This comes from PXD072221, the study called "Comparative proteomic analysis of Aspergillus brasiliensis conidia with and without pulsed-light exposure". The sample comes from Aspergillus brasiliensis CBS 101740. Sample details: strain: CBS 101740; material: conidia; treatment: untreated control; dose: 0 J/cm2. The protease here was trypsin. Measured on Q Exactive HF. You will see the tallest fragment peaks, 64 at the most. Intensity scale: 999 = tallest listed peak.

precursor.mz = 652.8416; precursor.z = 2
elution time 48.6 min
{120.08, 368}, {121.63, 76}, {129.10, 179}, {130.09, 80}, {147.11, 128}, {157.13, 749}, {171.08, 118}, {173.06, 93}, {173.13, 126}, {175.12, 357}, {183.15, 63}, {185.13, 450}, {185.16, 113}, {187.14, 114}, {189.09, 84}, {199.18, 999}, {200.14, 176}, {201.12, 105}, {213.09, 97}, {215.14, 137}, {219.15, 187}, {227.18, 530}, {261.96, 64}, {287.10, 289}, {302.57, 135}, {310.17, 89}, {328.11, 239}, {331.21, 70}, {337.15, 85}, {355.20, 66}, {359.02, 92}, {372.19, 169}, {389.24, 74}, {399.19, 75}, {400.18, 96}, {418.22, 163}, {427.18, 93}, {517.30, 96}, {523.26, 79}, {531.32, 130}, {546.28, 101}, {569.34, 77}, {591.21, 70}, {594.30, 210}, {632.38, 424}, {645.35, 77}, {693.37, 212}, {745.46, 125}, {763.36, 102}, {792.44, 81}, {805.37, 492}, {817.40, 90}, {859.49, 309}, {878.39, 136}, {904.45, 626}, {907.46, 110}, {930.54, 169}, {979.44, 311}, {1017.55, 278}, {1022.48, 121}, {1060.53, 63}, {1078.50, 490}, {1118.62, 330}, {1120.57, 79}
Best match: IIVTDMDQIEK
Estimated probability: 99%
Formula: C56H97N13O20S
Monoisotopic mass: 1303.6694 Da
Precursor error: -0.5 ppm
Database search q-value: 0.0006
Ion assignments: 147.11 is y(1) +K; 389.24 is y(3) +IE; 517.30 is y(4) +Q; 763.36 is y(6) +MD; 878.39 is y(7) +D; 979.44 is y(8) +T; 1078.50 is y(9) +V; 227.18 is b(2) +II; 129.10 is y(1)-H2O; 130.09 is y(1)-NH3; 199.18 is a(2)